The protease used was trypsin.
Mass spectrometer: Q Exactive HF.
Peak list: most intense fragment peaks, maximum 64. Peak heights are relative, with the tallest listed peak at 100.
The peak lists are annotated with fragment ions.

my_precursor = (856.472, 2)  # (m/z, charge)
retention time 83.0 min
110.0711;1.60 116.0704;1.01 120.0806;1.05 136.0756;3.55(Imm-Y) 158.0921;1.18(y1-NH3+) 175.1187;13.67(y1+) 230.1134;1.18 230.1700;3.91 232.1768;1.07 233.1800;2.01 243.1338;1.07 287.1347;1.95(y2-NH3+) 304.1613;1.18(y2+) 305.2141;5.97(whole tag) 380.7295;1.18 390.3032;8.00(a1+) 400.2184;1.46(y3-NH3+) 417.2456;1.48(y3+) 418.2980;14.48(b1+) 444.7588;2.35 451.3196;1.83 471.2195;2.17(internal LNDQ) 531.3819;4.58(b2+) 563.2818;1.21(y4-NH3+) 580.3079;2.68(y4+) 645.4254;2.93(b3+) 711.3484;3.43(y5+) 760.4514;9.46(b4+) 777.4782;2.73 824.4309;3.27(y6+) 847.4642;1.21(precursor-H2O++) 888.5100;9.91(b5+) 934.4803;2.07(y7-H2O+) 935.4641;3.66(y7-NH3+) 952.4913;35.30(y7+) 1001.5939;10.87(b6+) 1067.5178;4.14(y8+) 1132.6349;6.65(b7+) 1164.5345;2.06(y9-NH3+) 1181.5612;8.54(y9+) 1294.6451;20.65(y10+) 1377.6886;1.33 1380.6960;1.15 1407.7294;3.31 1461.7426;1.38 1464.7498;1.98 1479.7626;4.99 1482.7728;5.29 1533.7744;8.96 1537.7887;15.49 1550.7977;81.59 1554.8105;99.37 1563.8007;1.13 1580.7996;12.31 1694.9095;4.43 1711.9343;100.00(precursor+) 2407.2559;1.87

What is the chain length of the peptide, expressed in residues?
The peptide is 11 residues long.

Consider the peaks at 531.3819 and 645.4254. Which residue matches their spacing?
They sit 114.0435 apart, and that matches asparagine (N) (residue mass 114.0429).

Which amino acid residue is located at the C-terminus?
Arginine, symbol R.

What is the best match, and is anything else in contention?
[TMTpro]-ILNDQLMYLER 99%

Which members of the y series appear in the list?
y1, y2, y3, y4, y5, y6, y7, y8, y9 and y10.

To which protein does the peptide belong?
Glutamate carboxypeptidase 2 (Folh1, P70627), residues 665 to 675.

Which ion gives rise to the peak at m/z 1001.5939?
The peak at m/z 1001.5939 comes from b6+, that is, the first 6 residues (ILNDQL), charge 1+.